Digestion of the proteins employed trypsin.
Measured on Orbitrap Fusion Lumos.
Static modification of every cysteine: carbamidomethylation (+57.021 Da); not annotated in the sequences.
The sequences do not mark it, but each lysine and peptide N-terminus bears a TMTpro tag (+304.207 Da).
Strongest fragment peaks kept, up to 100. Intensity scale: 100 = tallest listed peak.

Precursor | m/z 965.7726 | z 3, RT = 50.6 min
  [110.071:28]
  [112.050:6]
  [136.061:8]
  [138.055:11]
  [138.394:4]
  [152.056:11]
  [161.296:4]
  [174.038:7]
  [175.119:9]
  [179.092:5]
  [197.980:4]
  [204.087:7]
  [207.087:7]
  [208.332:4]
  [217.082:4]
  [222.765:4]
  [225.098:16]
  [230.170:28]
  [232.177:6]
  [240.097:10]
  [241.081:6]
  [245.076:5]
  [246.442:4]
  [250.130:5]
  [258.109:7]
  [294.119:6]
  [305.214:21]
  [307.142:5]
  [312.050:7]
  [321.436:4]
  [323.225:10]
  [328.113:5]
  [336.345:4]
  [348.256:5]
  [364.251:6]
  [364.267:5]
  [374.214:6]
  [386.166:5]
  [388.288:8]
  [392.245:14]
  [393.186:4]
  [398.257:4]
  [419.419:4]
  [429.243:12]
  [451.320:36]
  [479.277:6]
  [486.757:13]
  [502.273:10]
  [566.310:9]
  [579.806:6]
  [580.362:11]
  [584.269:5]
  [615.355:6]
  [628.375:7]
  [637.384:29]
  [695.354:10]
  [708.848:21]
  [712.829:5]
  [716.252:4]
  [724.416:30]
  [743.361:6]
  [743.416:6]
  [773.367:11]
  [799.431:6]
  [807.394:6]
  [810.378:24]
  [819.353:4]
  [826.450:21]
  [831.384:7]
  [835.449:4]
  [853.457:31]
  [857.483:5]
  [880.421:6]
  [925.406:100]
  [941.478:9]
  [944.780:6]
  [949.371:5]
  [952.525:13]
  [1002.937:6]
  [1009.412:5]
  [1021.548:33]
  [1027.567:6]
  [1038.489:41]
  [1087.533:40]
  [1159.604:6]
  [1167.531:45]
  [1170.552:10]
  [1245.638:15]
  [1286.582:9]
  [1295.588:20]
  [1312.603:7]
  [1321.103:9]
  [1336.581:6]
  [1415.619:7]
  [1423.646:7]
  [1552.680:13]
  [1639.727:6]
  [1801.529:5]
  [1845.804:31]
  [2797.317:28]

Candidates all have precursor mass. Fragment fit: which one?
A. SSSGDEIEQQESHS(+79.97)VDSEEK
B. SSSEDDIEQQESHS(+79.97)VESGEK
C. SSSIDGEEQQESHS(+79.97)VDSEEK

Answer B: SSSEDDIEQQESHS(+79.97)VESGEK.

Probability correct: 0.99
Ions assigned: imm. H = 110.071 | internal SH-H2O = 207.087 | internal SE = 217.082 | internal SH = 225.098 | internal EQ-H2O = 240.097 | internal ED = 245.076 | internal EQ = 258.109 | whole tag = 305.214 | a1 = 364.251 | internal EQQ = 386.166 | b1 = 392.245 | y1 = 451.320 | b2 = 479.277 | b3 = 566.310 | y8-H3PO4++ = 579.806 | y2 = 580.362 | y3 = 637.384 | b4 = 695.354 | y4 = 724.416 | b5 = 810.378 | y5-H2O = 835.449 | y5 = 853.457 | y13-H3PO4++ = 880.421 | b6 = 925.406 | y6 = 952.525 | y7-H3PO4 = 1021.548 | b7 = 1038.489 | b8 = 1167.531 | y9-H3PO4 = 1245.638 | b9 = 1295.588 | b10 = 1423.646 | b11 = 1552.680 | b12 = 1639.727 | b14-H3PO4 = 1845.804